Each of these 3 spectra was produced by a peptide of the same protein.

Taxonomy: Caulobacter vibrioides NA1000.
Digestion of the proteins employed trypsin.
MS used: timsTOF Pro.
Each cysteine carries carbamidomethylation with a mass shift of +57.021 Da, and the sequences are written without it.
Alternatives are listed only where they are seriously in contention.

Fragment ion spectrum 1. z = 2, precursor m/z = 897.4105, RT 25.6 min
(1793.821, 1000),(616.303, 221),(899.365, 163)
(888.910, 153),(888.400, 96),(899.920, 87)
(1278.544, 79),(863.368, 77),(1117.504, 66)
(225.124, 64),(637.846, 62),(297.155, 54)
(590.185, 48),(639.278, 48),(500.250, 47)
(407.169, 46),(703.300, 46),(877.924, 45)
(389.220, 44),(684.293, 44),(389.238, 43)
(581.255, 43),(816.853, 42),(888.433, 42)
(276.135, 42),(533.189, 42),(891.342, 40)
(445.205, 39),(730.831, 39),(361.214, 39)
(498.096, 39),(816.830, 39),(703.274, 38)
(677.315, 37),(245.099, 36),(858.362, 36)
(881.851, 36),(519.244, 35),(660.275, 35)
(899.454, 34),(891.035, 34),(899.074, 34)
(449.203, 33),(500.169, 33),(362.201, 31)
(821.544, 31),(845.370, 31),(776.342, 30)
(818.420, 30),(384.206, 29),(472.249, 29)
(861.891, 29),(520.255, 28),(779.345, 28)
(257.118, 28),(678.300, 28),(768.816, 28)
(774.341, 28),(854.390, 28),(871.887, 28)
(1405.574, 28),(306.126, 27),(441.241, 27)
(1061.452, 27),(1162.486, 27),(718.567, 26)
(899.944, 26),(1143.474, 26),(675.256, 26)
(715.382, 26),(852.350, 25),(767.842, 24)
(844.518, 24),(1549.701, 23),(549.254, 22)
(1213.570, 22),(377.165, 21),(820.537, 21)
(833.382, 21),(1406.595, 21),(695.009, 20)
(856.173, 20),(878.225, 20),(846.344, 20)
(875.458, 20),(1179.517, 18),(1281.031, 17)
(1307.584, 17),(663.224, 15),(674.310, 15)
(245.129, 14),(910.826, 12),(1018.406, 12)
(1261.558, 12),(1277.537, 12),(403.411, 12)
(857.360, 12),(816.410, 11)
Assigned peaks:
472.249: y4
616.303: y6
715.382: y7
816.410: y8
1117.504: y11
1277.537: y12
639.278: y12²⁺
1405.574: y13
703.300: y13²⁺
833.382: y15²⁺
276.135: b2
389.220: b3
677.315: b5
863.368: b7
1549.701: b14
500.250: b4-NH3
660.275: b5-NH3
845.370: b7-H2O
846.344: b7-NH3
1061.452: b9-H2O
888.400: p-H2O²⁺
888.910: p-NH3²⁺
Ranking:
1. QFIQCDADTVGSARPE	99%

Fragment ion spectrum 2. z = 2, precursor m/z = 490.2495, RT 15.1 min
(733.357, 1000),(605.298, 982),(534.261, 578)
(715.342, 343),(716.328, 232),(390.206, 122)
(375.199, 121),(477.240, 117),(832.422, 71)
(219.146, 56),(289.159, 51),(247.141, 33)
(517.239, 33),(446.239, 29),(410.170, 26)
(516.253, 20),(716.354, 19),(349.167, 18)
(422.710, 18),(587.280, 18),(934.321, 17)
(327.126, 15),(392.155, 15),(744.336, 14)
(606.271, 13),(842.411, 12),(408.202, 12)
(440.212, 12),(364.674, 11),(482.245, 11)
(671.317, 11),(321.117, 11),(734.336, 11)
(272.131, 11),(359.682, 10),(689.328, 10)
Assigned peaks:
289.159: y3
390.206: y4
477.240: y5
534.261: y6
605.298: y7
733.357: y8
832.422: y9
247.141: b2
375.199: b3
446.239: b4
272.131: y3-NH3
516.253: y6-H2O
517.239: y6-NH3
587.280: y7-H2O
715.342: y8-H2O
716.328: y8-NH3
408.202: y9-NH3²⁺
219.146: a2
Ranking:
1. FVQAGSTGGR	99%

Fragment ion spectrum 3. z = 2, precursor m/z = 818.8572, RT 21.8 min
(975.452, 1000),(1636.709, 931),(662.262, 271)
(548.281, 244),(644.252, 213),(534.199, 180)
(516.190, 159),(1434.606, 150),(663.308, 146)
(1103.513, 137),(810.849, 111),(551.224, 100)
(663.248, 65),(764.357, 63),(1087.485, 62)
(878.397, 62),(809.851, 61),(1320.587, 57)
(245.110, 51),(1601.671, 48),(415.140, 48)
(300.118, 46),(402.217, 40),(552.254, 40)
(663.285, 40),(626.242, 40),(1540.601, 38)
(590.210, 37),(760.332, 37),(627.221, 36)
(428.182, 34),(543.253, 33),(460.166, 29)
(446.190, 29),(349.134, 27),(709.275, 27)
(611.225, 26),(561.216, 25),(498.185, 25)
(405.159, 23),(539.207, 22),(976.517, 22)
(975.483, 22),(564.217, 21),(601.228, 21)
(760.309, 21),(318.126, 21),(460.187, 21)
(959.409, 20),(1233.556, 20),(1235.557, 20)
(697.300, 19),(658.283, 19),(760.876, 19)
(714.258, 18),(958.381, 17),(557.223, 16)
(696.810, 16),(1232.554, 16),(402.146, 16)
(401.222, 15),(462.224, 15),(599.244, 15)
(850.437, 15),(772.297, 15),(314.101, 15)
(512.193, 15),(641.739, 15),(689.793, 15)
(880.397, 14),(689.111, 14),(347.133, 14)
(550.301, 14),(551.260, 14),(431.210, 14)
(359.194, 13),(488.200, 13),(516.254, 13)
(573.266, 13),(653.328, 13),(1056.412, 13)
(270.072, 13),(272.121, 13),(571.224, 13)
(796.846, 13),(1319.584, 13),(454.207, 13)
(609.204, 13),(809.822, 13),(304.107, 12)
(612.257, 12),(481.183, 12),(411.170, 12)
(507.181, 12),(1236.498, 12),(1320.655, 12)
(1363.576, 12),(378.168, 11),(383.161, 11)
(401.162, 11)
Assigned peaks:
245.110: y2
548.281: y4
663.308: y5
764.357: y6
878.397: y7
975.452: y8
1103.513: y9
552.254: y9²⁺
1232.554: y10
1319.584: y11
1434.606: y12
318.126: b3
405.159: b4
534.199: b5
662.262: b6
1236.498: b11
696.810: b12²⁺
543.253: y9-H2O²⁺
300.118: b3-H2O
516.190: b5-H2O
644.252: b6-H2O
809.851: p-H2O²⁺
1636.709: p
460.166: internal DSEQ
516.254: internal DFRP
1233.556: y10 isotope
Ranking:
1. TTDSEQPNTDFRPE	99%

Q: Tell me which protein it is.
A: Histidine--tRNA ligase (hisS, Q9A2P3).

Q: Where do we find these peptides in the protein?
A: TTDSEQPNTDFRPE (2-15), QFIQCDADTVGSARPE (134-149), FVQAGSTGGR (247-256).

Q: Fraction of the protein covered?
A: They cover 40 of 495 residues (8%).